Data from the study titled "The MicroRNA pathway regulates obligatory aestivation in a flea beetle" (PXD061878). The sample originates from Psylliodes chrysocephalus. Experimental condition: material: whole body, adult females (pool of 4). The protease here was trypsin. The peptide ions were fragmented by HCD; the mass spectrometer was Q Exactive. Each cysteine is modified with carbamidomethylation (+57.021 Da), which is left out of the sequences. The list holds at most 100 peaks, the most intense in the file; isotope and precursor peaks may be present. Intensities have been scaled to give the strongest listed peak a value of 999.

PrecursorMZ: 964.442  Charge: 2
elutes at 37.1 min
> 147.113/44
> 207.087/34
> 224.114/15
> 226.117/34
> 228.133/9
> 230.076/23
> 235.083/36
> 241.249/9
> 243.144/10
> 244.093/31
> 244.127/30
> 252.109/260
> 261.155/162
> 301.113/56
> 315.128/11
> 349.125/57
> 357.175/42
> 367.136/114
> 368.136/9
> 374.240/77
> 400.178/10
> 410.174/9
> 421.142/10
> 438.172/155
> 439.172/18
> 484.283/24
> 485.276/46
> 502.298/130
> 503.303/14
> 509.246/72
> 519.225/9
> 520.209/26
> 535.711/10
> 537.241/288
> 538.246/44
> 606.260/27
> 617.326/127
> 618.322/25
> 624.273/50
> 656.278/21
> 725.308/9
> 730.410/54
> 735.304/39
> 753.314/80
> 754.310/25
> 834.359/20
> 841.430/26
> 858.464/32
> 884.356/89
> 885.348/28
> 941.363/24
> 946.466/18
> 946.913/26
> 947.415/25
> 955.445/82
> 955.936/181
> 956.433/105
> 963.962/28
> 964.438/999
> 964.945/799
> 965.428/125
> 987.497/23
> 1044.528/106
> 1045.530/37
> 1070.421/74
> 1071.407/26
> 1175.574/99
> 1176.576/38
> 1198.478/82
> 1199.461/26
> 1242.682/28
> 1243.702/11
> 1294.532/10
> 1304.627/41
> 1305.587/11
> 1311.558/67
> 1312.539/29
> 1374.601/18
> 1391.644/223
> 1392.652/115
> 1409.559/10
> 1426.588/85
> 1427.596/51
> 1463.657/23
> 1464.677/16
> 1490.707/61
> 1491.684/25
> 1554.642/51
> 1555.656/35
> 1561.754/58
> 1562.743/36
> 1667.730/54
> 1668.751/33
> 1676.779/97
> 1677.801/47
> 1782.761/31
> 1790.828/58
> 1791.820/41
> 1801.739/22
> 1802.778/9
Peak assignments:
147.11	y1+ +K
261.16	y2+ +N
374.24	y3+ +L
502.30	y4+ +Q
617.33	y5+ +D
730.41	y6+ +I
858.46	y7+ +Q
1044.53	y9+ +GE
1175.57	y10+ +M
1304.63	y11+ +E
1391.64	y12+ +S
1490.71	y13+ +V
1561.75	y14+ +A
1676.78	y15+ +D
1790.83	y16+ +N
252.11	b2+ +HN
367.14	b3+ +D
438.17	b4+ +A
537.24	b5+ +V
624.27	b6+ +S
753.31	b7+ +E
884.36	b8+ +M
1070.42	b10+ +GE
535.71	b10++
1198.48	b11+ +Q
1311.56	b12+ +I
656.28	b12++
1426.59	b13+ +D
1554.64	b14+ +Q
1667.73	b15+ +L
243.14	y2-H2O+
244.13	y2-NH3+
484.28	y4-H2O+
485.28	y4-NH3+
235.08	b2-NH3+
349.13	b3-H2O+
421.14	b4-NH3+
519.23	b5-H2O+
520.21	b5-NH3+
606.26	b6-H2O+
735.30	b7-H2O+
1294.53	b12-NH3+
1409.56	b13-NH3+
224.11	a2+
509.25	a5+
955.45	precursor-H2O++
955.94	precursor-NH3++
964.44	precursor++
228.13	int(LN)
230.08	int(ND)
244.09	int(DQ)
301.11	int(NDA)
315.13	int(GEQ)
357.18	int(QID)
368.14	b3+ 13C
439.17	b4+ 13C
503.30	y4+ 13C
538.25	b5+ 13C
956.43	precursor-NH3++ 13C
964.95	precursor++ 13C
1045.53	y9+ 13C
1176.58	y10+ 13C
1392.65	y12+ 13C
1427.60	b13+ 13C
1555.66	b14+ 13C
1791.82	y16+ 13C
Putative IDs:
  HNDAVSEMGEQIDQLNK, 99%
PTMs: none; Molecular formula: C78H126N24O31S; Theoretical neutral mass: 1926.8742 Da; Matched intensity: 87%; Backbone bonds with an ion: 15 of 16; Protein match: Myosin heavy chain, muscle (PSYICH_LOCUS1747, A0A9P0CBR1); Location: 1193-1209; Neutral mass: 1926.869 Da